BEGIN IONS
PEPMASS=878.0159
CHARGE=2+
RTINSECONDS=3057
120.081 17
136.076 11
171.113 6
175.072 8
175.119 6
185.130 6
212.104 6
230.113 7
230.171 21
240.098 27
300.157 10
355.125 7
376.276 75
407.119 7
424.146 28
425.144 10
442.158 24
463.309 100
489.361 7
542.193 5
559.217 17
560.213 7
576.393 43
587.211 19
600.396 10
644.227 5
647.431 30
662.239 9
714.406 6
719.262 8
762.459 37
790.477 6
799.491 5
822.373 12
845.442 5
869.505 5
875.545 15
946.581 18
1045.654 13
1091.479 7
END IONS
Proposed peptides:
#1 [+229.1629]-NLAADSLLPTLLER, 60%
#2 other, 40%
Observed mass: 1754.017 Da
Annotated peaks:
y_1: 175.119
whole tag: 230.171
b_5: 714.406
prec-NH3(2+): 869.505

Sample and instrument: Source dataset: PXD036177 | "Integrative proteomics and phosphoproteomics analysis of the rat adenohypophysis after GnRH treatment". The material is from Rattus norvegicus. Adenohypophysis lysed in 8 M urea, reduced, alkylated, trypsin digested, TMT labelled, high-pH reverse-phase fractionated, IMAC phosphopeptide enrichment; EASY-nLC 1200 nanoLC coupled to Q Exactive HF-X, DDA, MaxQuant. The sample: material: adenohypophysis; multiplexed conditions: negative control and GnRH (gonadorelin) treated. Digestion protease: trypsin. MS/MS fragmentation: HCD.